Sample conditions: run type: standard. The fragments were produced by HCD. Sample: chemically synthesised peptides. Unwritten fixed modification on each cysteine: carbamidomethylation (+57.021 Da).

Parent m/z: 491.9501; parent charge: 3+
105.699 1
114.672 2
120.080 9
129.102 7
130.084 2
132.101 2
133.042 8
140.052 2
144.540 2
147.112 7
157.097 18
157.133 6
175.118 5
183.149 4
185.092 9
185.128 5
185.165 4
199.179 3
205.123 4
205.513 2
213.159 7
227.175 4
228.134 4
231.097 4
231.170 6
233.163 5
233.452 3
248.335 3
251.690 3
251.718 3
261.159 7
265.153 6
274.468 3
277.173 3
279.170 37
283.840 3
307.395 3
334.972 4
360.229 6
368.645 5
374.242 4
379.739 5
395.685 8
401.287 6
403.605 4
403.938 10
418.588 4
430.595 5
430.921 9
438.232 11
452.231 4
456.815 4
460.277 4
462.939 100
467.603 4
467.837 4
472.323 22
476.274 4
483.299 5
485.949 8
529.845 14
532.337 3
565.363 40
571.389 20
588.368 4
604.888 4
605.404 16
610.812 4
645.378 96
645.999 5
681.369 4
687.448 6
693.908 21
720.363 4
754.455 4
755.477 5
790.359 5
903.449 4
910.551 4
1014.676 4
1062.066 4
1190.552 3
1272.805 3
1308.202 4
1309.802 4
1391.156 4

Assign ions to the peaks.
[(462.939, "y12+++"), (645.378, "y11++"), (565.363, "y10++"), (472.323, "y4"), (693.908, "y12++"), (571.389, "y5"), (157.097, "a2"), (529.845, "y9++"), (120.080, "imm F"), (185.092, "b2"), (485.949, "precursor-H2O+++"), (395.685, "b7++"), (133.042, "imm C(cam)"), (401.287, "y3"), (175.118, "y1"), (790.359, "b7"), (452.231, "b8++"), (903.449, "b8")]

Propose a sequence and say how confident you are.
SPCAFRAIVALLR
Est. probability: 0.99